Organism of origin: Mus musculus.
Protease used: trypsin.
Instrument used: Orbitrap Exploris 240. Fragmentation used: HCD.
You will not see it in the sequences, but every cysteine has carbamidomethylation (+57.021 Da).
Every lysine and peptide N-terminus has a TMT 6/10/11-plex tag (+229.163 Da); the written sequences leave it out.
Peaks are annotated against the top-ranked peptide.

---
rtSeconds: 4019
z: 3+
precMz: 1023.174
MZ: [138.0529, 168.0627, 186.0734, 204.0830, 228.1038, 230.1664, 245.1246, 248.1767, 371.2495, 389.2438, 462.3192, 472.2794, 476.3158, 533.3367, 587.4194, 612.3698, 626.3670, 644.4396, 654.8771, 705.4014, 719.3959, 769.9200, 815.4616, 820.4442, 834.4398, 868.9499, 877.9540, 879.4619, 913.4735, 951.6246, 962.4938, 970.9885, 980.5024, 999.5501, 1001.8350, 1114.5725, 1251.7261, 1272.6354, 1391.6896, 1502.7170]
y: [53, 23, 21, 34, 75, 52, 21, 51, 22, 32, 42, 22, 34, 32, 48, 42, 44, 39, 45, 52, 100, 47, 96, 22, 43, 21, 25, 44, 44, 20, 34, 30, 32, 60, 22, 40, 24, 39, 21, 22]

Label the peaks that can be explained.
389.2438 -> y3 | 879.4619 -> y7 | 587.4194 -> b1 | 644.4396 -> b2 | 371.2495 -> b3(2+) | 951.6246 -> b5 | 476.3158 -> b5(2+) | 533.3367 -> b7(2+) | 1251.7261 -> b9 | 626.3670 -> b9(2+) | 654.8771 -> b10(2+) | 719.3959 -> b11(2+) | 769.9200 -> b12(2+) | 834.4398 -> b13(2+) | 877.9540 -> b14(2+) | 913.4735 -> b15(2+) | 970.9885 -> b16(2+) | 472.2794 -> y4-64 | 815.4616 -> y7-64 | 962.4938 -> y8-64 | 868.9499 -> b14-18(2+) | 1001.8350 -> precursor-64(3+) | 245.1246 -> PF internal | 230.1664 -> intact tag

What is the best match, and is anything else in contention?
KGPPLGGGEGETESADTM[+15.9949]PFVM[+15.9949]LTR
Estimated confidence: 99%
Other contenders: none close

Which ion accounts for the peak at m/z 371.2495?
The ion b3(2+) gives the peak at m/z 371.2495; it corresponds to the first 3 residues (KGP), charge 2+.

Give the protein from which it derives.
Regulator of nonsense transcripts 2 (Upf2, A2AT37), residues 1149 to 1173.

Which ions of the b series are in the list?
b1, b2, b3, b5, b7, b9, b10, b11, b12, b13, b14, b15 and b16.

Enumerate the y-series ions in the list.
y3 and y7.